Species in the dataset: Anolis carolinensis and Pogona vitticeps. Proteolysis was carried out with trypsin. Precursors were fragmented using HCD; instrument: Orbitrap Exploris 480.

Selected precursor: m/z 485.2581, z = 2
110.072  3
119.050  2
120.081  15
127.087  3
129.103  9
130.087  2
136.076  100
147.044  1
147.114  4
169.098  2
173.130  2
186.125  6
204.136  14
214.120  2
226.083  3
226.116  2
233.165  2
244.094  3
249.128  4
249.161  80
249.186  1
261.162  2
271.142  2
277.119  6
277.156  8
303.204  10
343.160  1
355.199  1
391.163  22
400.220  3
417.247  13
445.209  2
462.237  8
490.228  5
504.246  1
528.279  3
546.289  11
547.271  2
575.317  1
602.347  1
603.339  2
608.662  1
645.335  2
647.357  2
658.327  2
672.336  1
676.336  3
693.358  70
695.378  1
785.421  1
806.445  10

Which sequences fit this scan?
YIFENVGK
Confidence: very high, 99%

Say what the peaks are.
y1 = 147.114, y2 = 204.136, y3 = 303.204, y4 = 417.247, y5 = 546.289, y6 = 693.358, y7 = 806.445, b2 = 277.156, y1-H2O = 129.103, y1-NH3 = 130.087, y2-H2O = 186.125, y4-NH3 = 400.220, y5-H2O = 528.279, y6-NH3 = 676.336, a2 = 249.161, int NV = 214.120, int EN-H2O = 226.083, int IF-CO = 233.165, int EN = 244.094, int IF = 261.162, int NVG = 271.142, int FE = 277.119, int ENV = 343.160, int FEN = 391.163, int IFEN = 504.246, imm. F = 120.081, imm. Y = 136.076

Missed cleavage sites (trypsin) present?
It has none.

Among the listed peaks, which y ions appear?
y1, y2, y3, y4, y5, y6 and y7.

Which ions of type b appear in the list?
b2.

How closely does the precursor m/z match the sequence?
From the calculated m/z, 485.2556, an error of +5.1 ppm follows.